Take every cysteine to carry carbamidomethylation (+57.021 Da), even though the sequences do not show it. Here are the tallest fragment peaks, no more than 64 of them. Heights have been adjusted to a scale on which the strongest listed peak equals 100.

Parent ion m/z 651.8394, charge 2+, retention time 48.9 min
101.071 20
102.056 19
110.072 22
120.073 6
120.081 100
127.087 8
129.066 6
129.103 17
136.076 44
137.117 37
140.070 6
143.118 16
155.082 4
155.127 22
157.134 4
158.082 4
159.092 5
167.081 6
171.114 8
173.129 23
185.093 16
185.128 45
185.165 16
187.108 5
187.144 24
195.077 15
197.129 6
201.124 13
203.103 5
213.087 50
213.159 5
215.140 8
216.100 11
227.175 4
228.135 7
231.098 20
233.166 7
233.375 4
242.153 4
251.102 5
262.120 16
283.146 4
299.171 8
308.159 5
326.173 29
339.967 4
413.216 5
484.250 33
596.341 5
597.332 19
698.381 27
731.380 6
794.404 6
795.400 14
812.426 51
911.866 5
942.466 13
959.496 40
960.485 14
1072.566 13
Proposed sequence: ETLFNTLANNR[Label:13C(6)15N(4)]
Confidence: 99%
Chemical formula: C49[13C]6H89N13[15N]4O19
Calculated monoisotopic mass: 1301.6603 Da
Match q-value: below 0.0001
Protein match: Nuclear pore complex protein Nup214 (NUP214, P35658)
Observed mass: 1301.664 Da
Order not fixed by the main ion series: E1-T2
Peaks accounted for: 120.081 (Imm-F) | 812.426 (y7) | 213.087 (b2-H2O) | 185.128 (y1) | 959.496 (y8) | 484.250 (y4) | 326.173 (b3-H2O) | 698.381 (y6) | 187.144 (int. TL-CO) | 231.098 (b2) | 597.332 (y5) | 102.056 (a1) | 262.120 (int. FN) | 795.400 (y7-NH3) | 1072.566 (y9) | 942.466 (y8-NH3) | 216.100 (int. NT) | 215.140 (int. TL) | 299.171 (y2) | 197.129 (int. TL-H2O) | 203.103 (a2) | 413.216 (y3)

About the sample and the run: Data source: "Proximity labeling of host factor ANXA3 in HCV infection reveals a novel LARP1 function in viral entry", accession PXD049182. Recorded for this sample: organism: Homo sapiens; hepatitis C virus; strain: Huh7.5; material: cell lysate streptavidin pull-down; extract: biotinylated proteins, streptavidin enrichment, in-gel trypsin digest. Digestion: trypsin. Fragmentation: HCD; instrument: Q Exactive.